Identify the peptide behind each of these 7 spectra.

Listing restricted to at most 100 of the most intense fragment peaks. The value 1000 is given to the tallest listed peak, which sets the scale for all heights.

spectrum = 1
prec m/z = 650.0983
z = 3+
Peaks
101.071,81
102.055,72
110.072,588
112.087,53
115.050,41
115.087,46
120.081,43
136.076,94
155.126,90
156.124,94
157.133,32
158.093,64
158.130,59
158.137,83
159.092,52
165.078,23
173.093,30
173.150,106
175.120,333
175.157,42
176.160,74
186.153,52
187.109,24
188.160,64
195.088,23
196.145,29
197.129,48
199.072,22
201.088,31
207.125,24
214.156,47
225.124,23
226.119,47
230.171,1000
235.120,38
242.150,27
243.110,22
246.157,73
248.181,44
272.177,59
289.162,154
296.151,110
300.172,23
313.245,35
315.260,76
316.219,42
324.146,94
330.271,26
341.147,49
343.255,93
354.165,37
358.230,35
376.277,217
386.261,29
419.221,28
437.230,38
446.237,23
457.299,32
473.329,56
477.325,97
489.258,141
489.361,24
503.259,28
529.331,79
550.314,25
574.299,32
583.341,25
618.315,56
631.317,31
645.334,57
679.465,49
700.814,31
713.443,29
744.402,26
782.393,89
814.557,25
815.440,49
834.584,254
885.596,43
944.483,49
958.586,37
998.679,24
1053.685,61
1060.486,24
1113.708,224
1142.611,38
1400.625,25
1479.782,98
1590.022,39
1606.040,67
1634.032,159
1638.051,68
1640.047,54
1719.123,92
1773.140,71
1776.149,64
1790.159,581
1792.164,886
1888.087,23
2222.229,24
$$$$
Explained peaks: y1 +K[+229.1629] 376.277 | y2 +T 477.325 | y3 +K[+229.1629] 834.584 | b1 +[+229.1629]-I 343.255 | b2 +N 457.299 | b3 +K[+229.1629] 814.557 | b4 +A 885.596 | b5 +L 998.679 | b6 +D 1113.708 | a1 315.260 | whole tag 230.171
Shortlist:
#1 [+229.1629]-INK[+229.1629]ALDK[+229.1629]TK[+229.1629] selected as M+1 90%

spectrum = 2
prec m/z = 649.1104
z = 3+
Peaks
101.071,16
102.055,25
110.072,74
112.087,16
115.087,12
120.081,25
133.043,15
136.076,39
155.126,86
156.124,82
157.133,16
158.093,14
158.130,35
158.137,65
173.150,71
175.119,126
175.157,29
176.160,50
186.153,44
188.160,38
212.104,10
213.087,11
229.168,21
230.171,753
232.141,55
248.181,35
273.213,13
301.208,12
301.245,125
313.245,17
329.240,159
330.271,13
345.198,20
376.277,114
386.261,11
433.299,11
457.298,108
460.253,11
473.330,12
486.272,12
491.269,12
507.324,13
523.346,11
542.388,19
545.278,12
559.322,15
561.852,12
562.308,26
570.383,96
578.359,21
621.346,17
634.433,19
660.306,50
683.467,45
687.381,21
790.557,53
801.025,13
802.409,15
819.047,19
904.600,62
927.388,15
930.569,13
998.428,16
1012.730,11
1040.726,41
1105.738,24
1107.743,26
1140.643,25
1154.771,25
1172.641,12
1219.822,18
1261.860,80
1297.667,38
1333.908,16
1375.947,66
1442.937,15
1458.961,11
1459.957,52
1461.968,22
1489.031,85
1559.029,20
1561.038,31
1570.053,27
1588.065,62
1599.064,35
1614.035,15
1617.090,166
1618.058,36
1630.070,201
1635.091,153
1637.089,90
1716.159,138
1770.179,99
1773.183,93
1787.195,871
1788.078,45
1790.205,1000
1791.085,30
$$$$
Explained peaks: y1 +K[+229.1629] 376.277 | y3 +GK[+229.1629] 790.557 | y4 +N 904.600 | y5 +K[+229.1629] 1261.860 | b1 +[+229.1629]-V 329.240 | b2 +Q 457.298 | b3 +L 570.383 | b4 +I 683.467 | b5 +K[+229.1629] 1040.726 | b6 +N 1154.771 | y8-NH3 1599.064 | a1 301.245 | a3 542.388 | a5 1012.730 | imm(Q) 101.071 | whole tag 230.171
Shortlist:
#1 [+229.1629]-VQLIK[+229.1629]NGK[+229.1629]K[+229.1629] selected as M+1 90%

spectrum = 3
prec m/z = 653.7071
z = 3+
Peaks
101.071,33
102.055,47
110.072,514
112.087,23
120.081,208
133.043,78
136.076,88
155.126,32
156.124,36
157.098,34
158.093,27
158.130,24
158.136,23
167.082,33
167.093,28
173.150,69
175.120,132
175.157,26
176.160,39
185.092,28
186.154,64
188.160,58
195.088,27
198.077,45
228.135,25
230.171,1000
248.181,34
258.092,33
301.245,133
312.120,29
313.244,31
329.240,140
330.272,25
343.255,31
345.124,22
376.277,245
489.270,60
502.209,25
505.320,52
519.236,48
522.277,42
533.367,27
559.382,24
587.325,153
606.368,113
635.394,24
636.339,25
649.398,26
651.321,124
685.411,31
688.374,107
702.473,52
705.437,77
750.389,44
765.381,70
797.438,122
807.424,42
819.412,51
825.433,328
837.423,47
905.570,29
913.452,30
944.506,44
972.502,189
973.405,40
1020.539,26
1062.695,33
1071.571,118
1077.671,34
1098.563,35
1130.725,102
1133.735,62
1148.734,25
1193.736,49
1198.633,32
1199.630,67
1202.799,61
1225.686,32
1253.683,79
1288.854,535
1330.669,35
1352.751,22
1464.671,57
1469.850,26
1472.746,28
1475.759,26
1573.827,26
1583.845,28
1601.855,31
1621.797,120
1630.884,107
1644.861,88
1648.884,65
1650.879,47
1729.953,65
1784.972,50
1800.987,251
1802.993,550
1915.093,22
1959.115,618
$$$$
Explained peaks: y1 +K[+229.1629] 376.277 | y2 +E 505.320 | y3 +T 606.368 | y4 +V 705.437 | y5 +K[+229.1629] 1062.695 | y6 +M 1193.736 | y8 +FE 1469.850 | b1 +[+229.1629]-V 329.240 | b2 +C[+57.0215] 489.270 | b3 +F 636.339 | b4 +E 765.381 | b6 +MK[+229.1629] 1253.683 | b7 +V 1352.751 | a1 301.245 | a6 1225.686 | imm(E) 102.055 | imm(F) 120.081 | imm(C(cam)) 133.043 | whole tag 230.171
Shortlist:
#1 [+229.1629]-VC[+57.0215]FEMK[+229.1629]VTEK[+229.1629] selected as M+1 90%

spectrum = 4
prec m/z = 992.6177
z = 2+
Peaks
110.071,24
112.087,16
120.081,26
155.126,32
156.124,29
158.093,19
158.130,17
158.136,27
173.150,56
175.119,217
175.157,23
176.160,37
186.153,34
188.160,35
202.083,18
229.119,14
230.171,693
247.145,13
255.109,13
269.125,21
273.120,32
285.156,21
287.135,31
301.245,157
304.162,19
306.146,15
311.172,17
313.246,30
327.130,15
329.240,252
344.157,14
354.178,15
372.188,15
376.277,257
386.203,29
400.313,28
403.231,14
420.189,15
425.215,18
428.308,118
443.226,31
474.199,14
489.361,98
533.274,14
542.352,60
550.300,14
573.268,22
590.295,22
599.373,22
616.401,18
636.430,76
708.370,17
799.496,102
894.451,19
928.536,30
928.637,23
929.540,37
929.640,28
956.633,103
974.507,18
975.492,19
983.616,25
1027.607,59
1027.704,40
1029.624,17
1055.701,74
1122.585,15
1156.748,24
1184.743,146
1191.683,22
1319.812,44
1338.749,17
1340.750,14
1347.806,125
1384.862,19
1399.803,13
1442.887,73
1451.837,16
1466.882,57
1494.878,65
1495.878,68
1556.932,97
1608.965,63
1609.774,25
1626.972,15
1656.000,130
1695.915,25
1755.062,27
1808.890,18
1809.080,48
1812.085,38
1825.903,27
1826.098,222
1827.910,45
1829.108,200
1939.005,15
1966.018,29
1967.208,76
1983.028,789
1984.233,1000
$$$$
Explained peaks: y1 +K[+229.1629] 376.277 | y2 +L 489.361 | y3 +F 636.430 | y4 +Y 799.496 | y5 +E 928.536 | y6 +V 1027.607 | y7 +K[+229.1629] 1384.862 | b1 +[+229.1629]-V 329.240 | b2 +V 428.308 | b3 +N 542.352 | b4 +G 599.373 | b5 +K[+229.1629] 956.633 | b6 +V 1055.701 | b7 +E 1184.743 | b8 +Y 1347.806 | b9 +F 1494.878 | a1 301.245 | a2 400.313 | a5 928.637 | a6 1027.704 | a7 1156.748 | a8 1319.812 | a9 1466.882 | imm(F) 120.081 | whole tag 230.171 | y5 isotope 929.540 | a5 isotope 929.640 | b9 isotope 1495.878
Shortlist:
#1 [+229.1629]-VVNGK[+229.1629]VEYFLK[+229.1629] selected as M+1 99%

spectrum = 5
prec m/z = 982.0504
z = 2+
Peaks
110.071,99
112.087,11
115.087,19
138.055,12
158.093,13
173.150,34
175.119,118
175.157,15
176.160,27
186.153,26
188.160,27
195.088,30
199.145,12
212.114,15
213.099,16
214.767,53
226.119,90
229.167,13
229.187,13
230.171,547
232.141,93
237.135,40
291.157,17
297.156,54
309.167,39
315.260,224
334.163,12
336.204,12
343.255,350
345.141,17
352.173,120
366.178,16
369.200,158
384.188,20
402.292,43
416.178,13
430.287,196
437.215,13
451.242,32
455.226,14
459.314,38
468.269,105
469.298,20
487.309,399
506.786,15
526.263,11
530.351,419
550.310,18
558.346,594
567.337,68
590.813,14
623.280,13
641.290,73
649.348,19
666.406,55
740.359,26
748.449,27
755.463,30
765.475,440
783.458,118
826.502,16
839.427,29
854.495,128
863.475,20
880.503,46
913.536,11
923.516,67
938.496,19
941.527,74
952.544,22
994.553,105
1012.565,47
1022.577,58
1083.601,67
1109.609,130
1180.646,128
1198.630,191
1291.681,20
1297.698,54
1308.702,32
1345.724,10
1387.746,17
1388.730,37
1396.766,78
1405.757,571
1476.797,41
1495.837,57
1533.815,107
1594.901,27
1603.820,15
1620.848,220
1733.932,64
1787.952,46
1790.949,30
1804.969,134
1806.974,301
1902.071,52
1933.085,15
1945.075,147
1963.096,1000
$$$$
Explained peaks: y1 +R 175.119 | y2 +G 232.141 | y3 +H 369.200 | y4 +V 468.269 | y5 +V 567.337 | y6 +V 666.406 | y7 +V 765.475 | y8 +D 880.503 | y10 +AA 1022.577 | y11 +S 1109.609 | y12 +A 1180.646 | y13 +Q 1308.702 | y14 +P 1405.757 | y15 +A 1476.797 | y16 +G 1533.815 | y17 +S 1620.848 | b1 +[+229.1629]-L 343.255 | b2 +S 430.287 | b3 +G 487.309 | b4 +A 558.346 | b6 +PQ 783.458 | b7 +A 854.495 | b8 +S 941.527 | b9 +A 1012.565 | b10 +A 1083.601 | b11 +D 1198.630 | b12 +V 1297.698 | b13 +V 1396.766 | b14 +V 1495.837 | b15 +V 1594.901 | y1-NH3 158.093 | y3-NH3 352.173 | y4-NH3 451.242 | y5-NH3 550.310 | y7-NH3 748.449 | y8-NH3 863.475 | y13-NH3 1291.681 | y14-H2O 1387.746 | y14-NH3 1388.730 | y17-NH3 1603.820 | b3-H2O 469.298 | b8-H2O 923.516 | b9-H2O 994.553 | a1 315.260 | a2 402.292 | a3 459.314 | a4 530.351 | a6 755.463 | a7 826.502 | a8 913.536 | prec 1963.096 | internal-HG 195.088 | internal-VV 199.145 | internal-PQ 226.119 | internal-VH 237.135 | internal-APQ 297.156 | internal-VVH 336.204 | internal-SAAD 345.141 | internal-PQAS 384.188 | internal-PQASA 455.226 | internal-PQASAA 526.263 | imm(H) 110.071 | imm(R-NH3) 112.087 | whole tag 230.171
Shortlist:
#1 [+229.1629]-LSGAPQASAADVVVVHGR 99%

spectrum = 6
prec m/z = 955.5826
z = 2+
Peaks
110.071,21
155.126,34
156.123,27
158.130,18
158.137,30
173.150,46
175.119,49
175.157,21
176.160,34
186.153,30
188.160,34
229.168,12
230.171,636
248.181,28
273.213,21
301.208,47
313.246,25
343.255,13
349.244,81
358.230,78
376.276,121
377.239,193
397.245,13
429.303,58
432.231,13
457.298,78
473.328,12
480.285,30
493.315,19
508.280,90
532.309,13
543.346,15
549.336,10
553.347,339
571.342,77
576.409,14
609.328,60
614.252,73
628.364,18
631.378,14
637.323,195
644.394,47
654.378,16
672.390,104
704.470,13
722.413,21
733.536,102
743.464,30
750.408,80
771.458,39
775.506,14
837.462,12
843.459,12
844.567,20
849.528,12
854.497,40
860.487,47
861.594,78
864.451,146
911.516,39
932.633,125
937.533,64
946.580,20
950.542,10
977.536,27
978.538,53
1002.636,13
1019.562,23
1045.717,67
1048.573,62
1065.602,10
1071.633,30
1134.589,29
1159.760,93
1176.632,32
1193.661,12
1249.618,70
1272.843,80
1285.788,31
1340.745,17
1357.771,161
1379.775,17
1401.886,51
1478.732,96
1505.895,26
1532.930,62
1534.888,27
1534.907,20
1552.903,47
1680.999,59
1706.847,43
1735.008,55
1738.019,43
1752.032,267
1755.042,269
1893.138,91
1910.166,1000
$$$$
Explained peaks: y1 +K[+229.1629] 376.276 | y2 +K[+229.1629] 733.536 | y3 +Q 861.594 | y4 +A 932.633 | y5 +L 1045.717 | y6 +N 1159.760 | y7 +L 1272.843 | y8 +E 1401.886 | y9 +M 1532.930 | b1 +[+229.1629]-F 377.239 | b2 +M 508.280 | b3 +E 637.323 | b4 +L 750.408 | b5 +N 864.451 | b6 +L 977.536 | b7 +A 1048.573 | b8 +Q 1176.632 | y3-NH3 844.567 | a1 349.244 | a2 480.285 | a3 609.328 | a4 722.413 | whole tag 230.171 | b6 isotope 978.538
Shortlist:
#1 [+229.1629]-FMELNLAQK[+229.1629]K[+229.1629] selected as M+1 99%

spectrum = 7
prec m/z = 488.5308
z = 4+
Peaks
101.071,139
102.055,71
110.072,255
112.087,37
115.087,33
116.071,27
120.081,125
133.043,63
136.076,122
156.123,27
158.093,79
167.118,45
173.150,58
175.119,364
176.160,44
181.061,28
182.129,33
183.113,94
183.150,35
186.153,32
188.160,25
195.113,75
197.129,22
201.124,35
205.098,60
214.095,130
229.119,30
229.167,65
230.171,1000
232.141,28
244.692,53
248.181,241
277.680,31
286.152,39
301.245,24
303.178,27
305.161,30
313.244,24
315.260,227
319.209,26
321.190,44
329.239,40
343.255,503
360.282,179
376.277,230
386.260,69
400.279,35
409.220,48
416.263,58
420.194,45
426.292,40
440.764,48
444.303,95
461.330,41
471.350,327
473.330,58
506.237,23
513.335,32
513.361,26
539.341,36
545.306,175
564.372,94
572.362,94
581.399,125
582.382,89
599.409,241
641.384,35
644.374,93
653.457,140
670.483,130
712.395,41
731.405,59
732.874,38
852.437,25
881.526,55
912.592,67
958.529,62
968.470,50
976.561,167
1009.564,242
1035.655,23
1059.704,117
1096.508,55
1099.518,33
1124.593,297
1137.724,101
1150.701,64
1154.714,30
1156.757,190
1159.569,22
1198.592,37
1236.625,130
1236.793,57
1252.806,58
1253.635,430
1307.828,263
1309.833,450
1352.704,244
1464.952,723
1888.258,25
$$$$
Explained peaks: y1 +R 175.119 | y3 +SF 409.220 | y5 2+ +K[+229.1629]N 440.764 | y6 +E 1009.564 | y7 +D 1124.593 | y8 +E 1253.635 | y9 +V 1352.704 | b2 +LK[+229.1629] 471.350 | b3 +Q 599.409 | y1-NH3 158.093 | y2-NH3 305.161 | y4-NH3 506.237 | b3-H2O 581.399 | b3-NH3 582.382 | imm(Q) 101.071 | imm(E) 102.055 | imm(R-NH3) 112.087 | imm(F) 120.081 | whole tag 230.171
Shortlist:
#1 LK[+229.1629]QVEDEK[+229.1629]NSFR 99%

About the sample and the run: The biological material was derived from Homo sapiens. enzyme=trypsin. Measurements were performed with Q Exactive HF-X as the instrument. These are deconvoluted peaks, so an ion of higher charge, the precursor included, can appear at its 1+ m/z.